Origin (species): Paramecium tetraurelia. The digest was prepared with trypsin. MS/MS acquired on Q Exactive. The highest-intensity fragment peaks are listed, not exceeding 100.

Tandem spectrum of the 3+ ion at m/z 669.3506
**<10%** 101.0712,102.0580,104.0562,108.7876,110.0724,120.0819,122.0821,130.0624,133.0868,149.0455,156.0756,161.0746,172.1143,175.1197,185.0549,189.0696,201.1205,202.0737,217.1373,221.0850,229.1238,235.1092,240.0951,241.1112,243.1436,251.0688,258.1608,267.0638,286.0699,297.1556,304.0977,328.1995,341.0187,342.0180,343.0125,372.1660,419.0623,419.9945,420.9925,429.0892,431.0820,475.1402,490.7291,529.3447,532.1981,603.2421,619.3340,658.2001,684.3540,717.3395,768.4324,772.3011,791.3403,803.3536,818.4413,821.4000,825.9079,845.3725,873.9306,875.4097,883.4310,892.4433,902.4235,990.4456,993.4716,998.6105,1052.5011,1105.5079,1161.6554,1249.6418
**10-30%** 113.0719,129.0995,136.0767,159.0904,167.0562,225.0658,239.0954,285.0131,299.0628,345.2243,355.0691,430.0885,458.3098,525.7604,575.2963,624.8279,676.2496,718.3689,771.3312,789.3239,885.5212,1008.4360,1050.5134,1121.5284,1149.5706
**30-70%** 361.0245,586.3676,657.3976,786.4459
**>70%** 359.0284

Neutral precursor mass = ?
2005.030 Da = 3 × (m/z − 1.00728).

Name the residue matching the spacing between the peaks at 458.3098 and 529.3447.
Measured gap 71.0349 versus residue mass 71.0371: a match to alanine (A).

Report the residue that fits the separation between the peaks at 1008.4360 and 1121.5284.
Measured gap 113.0924 versus residue mass 113.0841: a match to leucine or isoleucine (L/I).

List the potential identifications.
GMDDLANKYLVEAGAIGLR - 99%

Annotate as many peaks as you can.
- 136.0767: imm Y
- 161.0746: a2
- 175.1197: y1
- 189.0696: b2
- 304.0977: b3
- 328.1995: y3-NH3
- 345.2243: y3
- 458.3098: y4
- 529.3447: y5
- 532.1981: b5
- 586.3676: y6
- 603.2421: b6
- 657.3976: y7
- 768.4324: y8-H2O
- 786.4459: y8
- 845.3725: b8
- 885.5212: y9
- 990.4456: b9-H2O
- 998.6105: y10
- 1008.4360: b9
- 1121.5284: b10
- 1161.6554: y11

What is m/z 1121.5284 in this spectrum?
The identity of the m/z 1121.5284 peak is b10: the first 10 residues (GMDDLANKYL), charge 1+.

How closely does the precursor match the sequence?
The m/z calculates to 669.3507, so the error is -0.1 ppm.